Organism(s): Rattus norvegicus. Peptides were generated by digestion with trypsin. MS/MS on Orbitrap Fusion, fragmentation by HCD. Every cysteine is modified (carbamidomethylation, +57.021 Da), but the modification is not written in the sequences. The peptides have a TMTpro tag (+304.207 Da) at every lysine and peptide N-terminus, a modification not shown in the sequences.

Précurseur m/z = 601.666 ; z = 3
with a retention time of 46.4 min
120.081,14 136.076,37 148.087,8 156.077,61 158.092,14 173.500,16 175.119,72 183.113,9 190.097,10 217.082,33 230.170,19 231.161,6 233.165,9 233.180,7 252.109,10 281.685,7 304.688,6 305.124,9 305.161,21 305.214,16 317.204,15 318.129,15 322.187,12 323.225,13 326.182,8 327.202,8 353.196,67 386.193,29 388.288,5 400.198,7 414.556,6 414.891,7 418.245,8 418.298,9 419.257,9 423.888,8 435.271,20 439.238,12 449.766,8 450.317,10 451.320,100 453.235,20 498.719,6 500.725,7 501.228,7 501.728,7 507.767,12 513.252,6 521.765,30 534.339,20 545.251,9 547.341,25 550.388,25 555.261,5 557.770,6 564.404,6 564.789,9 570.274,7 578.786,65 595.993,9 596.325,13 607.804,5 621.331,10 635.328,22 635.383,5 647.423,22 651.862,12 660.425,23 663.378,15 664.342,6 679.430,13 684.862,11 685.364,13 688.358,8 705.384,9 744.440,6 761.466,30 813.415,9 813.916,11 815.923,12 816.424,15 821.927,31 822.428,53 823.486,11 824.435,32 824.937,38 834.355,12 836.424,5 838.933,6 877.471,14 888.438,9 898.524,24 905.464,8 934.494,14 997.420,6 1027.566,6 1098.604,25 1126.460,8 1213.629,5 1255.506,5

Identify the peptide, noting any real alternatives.
REDAEHNLVLFR, probability 99%

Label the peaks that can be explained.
{"175.12": "y1", "353.20": "b3(2+)", "578.79": "b7(2+)", "761.47": "y6", "521.77": "b6(2+)", "1098.60": "y9", "898.52": "y7", "635.33": "b8(2+)", "647.42": "y5", "305.16": "y2-NH3", "534.34": "y4", "435.27": "y3", "453.24": "b5(2+)", "305.21": "cleaved tag", "120.08": "immonium F", "158.09": "y1-NH3", "877.47": "a5", "685.36": "b9(2+) iso1", "596.33": "prec-NH3(3+) iso1", "322.19": "y2", "684.86": "b9(2+)", "888.44": "b5-NH3", "705.38": "b3", "595.99": "prec-NH3(3+)", "449.77": "y7(2+)", "688.36": "b3-NH3", "327.20": "NLV internal", "418.25": "y3-NH3", "905.46": "b5", "570.27": "b7-NH3(2+)", "1027.57": "y8", "513.25": "b6-NH3(2+)", "231.16": "b1(2+)", "744.44": "y6-NH3", "1213.63": "y10"}

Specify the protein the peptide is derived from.
Peripherin (Prph, P21807), residues 187 to 198.

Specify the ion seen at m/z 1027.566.
m/z 1027.566: y8, the last 8 residues (EHNLVLFR), charge 1+.

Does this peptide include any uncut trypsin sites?
1, namely after R1.

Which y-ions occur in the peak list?
y1, y2, y3, y4, y5, y6, y7, y8, y9 and y10.